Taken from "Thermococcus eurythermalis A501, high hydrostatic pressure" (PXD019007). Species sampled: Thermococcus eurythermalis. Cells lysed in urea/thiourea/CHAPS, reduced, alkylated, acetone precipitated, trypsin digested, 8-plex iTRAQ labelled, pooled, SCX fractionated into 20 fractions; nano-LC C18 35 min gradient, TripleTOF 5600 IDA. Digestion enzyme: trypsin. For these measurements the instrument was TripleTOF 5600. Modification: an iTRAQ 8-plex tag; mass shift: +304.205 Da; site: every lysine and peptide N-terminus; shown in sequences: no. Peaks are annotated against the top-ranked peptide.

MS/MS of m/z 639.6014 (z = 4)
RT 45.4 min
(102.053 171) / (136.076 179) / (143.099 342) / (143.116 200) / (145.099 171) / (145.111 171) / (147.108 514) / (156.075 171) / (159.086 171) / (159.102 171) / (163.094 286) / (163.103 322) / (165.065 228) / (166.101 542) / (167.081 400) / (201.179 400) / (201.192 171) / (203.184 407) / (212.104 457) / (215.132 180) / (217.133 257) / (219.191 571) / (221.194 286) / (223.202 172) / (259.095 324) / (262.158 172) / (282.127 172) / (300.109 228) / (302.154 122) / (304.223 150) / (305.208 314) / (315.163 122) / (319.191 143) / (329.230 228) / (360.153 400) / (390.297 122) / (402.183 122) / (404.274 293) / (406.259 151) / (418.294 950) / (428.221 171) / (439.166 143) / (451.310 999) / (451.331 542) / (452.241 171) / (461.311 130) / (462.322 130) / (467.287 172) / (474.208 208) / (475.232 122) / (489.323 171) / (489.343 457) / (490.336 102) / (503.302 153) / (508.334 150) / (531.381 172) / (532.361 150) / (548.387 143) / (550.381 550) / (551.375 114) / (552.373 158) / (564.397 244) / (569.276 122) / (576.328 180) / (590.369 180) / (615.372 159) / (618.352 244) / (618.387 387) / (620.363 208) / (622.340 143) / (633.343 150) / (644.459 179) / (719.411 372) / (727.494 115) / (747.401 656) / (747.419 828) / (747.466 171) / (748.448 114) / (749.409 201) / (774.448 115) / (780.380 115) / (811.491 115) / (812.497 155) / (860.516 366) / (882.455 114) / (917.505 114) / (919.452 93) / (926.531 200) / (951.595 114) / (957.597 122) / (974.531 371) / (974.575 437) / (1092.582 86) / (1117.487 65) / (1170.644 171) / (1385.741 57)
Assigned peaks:
y(1)	451.310
y(2)	550.381
y(4)	811.491
y(4)++	406.259
y(5)	926.531
y(7)	1170.644
b(1)	418.294
b(2)	489.343
b(3)	618.387
b(4)	747.419
b(5)	860.516
b(7)	974.531
b(11)	1385.741
a(1)	390.297
internal GGLS	315.163
internal PFD	360.153
E immonium	102.053
Possible sequences:
  LAEELGGLSPNPFDNFVK: 0.99
Chemical formula: C103[13C]14H183N27[15N]2O34; Calculated mass: 2554.3893 Da; Precursor mass error: -5.0 ppm; Backbone bonds with an ion: 11 of 17; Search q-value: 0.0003; Protein match: Stage II sporulation protein M (TEU_08535, A0A097QV76); Location: 39-56; Species: Thermococcus eurythermalis; Observed mass: 2554.376 Da; Residues whose order the peaks leave open: L8-N11, P12-F13, N15-F16